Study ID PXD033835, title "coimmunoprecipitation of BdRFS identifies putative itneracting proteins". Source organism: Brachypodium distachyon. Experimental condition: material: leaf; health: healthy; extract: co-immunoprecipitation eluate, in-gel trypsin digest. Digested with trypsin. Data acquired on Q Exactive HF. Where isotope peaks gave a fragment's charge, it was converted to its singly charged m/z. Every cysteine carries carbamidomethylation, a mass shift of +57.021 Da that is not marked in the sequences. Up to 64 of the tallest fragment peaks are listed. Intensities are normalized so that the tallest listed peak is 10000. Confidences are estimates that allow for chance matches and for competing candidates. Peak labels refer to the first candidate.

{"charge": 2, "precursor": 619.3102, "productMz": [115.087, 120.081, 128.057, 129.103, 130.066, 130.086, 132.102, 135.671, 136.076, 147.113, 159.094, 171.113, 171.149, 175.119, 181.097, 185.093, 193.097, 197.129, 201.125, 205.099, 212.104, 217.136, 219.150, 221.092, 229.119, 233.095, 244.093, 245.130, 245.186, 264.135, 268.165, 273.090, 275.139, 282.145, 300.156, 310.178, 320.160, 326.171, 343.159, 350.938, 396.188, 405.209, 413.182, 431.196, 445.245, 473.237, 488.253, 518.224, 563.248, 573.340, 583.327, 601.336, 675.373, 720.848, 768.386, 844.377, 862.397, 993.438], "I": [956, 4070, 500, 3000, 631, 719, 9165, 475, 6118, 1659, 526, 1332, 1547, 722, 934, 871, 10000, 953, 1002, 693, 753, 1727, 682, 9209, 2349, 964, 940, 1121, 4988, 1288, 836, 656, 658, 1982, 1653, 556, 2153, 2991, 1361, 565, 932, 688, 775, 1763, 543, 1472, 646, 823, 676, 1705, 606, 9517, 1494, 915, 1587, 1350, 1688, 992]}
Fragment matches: {"132.102": "y1", "136.076": "immonium Y", "193.097": "a2", "201.125": "VE-28 internal", "205.099": "TM-28 internal", "212.104": "NP internal", "217.136": "ML-28 internal", "221.092": "b2", "229.119": "VE internal", "233.095": "TM internal", "244.093": "EN internal", "245.130": "ML internal", "245.186": "y2", "282.145": "PTT-18 internal", "300.156": "PTT internal", "320.160": "b3", "343.159": "VEN internal", "431.196": "b4-18", "563.248": "b5", "675.373": "y6", "844.377": "b8-18", "862.397": "b8", "993.438": "b9"}
Rank 1: GYVENPTTMLL
Probability correct: 99%
Formula: C55H88N12O18S | Explained intensity: 58% | From protein: Acetyltransferase component of pyruvate dehydrogenase complex (LOC100830020, I1HW51) | Protein positions: 536-546 | Organism: Brachypodium distachyon | Neutral mass: 1236.606 Da